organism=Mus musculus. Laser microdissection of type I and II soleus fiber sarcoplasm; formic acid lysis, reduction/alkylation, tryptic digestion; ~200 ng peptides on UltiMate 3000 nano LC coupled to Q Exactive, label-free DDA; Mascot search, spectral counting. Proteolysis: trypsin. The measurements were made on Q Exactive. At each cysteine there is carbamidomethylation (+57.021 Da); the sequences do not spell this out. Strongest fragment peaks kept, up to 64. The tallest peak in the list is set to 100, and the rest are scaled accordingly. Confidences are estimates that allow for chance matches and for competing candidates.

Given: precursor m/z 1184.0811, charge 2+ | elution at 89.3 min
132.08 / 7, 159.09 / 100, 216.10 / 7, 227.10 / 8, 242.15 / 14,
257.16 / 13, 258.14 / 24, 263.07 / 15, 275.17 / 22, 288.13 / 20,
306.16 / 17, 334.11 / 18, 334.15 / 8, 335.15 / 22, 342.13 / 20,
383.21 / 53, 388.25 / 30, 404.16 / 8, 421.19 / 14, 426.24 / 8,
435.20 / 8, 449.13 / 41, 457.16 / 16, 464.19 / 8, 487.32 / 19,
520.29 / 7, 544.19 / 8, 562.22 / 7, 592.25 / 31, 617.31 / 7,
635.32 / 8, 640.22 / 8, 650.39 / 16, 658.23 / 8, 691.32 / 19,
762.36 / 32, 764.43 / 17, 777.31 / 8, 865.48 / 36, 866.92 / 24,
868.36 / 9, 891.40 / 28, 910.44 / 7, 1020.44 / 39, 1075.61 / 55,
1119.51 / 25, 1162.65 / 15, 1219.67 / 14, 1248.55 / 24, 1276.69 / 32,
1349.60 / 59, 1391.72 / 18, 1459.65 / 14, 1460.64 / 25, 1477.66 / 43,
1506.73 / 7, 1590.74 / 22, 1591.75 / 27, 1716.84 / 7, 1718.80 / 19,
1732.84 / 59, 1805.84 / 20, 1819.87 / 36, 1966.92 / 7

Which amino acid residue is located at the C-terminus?
Lysine, i.e. K.

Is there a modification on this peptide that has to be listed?
No, none.

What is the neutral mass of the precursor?
Result 2366.148 Da; calc: (m/z − 1.00728) × 2.

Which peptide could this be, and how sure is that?
LTWFSPEDDGGSPITNYVIQK [confident]

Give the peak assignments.
  275.17 y2+
  388.25 y3+
  487.32 y4+
  650.39 y5+
  764.43 y6+
  865.48 y7+
  1075.61 y9+
  1162.65 y10+
  1219.67 y11+
  1276.69 y12+
  1391.72 y13+
  1506.73 y14+
  1732.84 y16+
  866.92 y16++
  1819.87 y17+
  910.44 y17++
  635.32 b5+
  257.16 y2-H2O+
  258.14 y2-NH3+
  383.21 b3-H2O+
  617.31 b5-H2O+
  216.10 internal-TN
  227.10 internal-PE
  242.15 internal-IQ
  288.13 internal-TW
  306.16 internal-WF-CO
  334.15 internal-WF
  342.13 internal-PED
  421.19 internal-WFS
  426.24 internal-PITN
  435.20 internal-TWF
  457.16 internal-PEDD
  159.09 imm W
Looks chimeric with: M[Oxidation]DADLSQLQTEVEEAVQECR [z=2] - b2+ 263.07, b3+ 334.11, y2+ 335.15, b4+ 449.13, y3+ 464.19, b5+ 562.22, y4+ 592.25, y5+ 691.32, y6+ 762.36, b7+ 777.31, y7+ 891.40, y8+ 1020.44, y9+ 1119.51, y10+ 1248.55, y11+ 1349.60, y12+ 1477.66, y13+ 1590.74, y14+ 1718.80, y15+ 1805.84